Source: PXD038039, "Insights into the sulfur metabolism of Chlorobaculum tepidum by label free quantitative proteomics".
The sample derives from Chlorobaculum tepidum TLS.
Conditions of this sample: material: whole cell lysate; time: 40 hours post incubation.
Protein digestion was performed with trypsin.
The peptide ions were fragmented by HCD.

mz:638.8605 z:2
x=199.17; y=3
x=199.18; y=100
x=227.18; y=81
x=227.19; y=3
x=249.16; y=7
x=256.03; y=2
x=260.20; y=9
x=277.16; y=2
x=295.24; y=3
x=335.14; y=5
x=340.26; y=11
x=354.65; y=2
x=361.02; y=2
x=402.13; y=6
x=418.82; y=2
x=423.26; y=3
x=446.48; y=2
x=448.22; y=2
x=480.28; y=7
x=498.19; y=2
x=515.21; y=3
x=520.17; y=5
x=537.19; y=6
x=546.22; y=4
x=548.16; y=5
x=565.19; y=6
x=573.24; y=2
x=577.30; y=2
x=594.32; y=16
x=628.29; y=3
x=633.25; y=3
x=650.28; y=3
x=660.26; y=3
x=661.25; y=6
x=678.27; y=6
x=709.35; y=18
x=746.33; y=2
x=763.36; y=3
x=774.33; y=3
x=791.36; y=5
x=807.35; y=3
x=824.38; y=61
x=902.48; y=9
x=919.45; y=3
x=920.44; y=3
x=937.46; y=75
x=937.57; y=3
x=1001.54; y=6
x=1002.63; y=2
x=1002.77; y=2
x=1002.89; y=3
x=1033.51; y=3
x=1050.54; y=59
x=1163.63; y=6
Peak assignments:
| m/z | ion |
|---|---|
| 199.18 | a2+ |
| 227.18 | b2+ |
| 937.46 | y8+ |
| 824.38 | y7+ |
| 1050.54 | y9+ |
| 709.35 | y6+ |
| 594.32 | y5+ |
| 340.26 | b3+ |
| 260.20 | y2+ |
| 480.28 | y4+ |
| 249.16 | internal YL-CO |
| 1163.63 | y10+ |
| 402.13 | internal DDNG |
| 335.14 | internal NGY |
| 1033.51 | y9-NH3+ |
| 920.44 | y8-NH3+ |
| 919.45 | y8-H2O+ |
| 423.26 | y3+ |
| 807.35 | y7-NH3+ |
| 577.30 | y5-NH3+ |
| 277.16 | internal YL |
| 448.22 | internal NGYL |
Proposed sequence: LLIIDDNGYLK
Est. probability: 99%
Modified residues: none; Chemical formula: C59H97N13O18; Calculated monoisotopic mass: 1275.7075 Da; Protein match: Inosine-5'-monophosphate dehydrogenase (guaB, Q8KCW4); Residues: 186-196; Species: Chlorobaculum tepidum; Residues the ladder does not order: L10-K11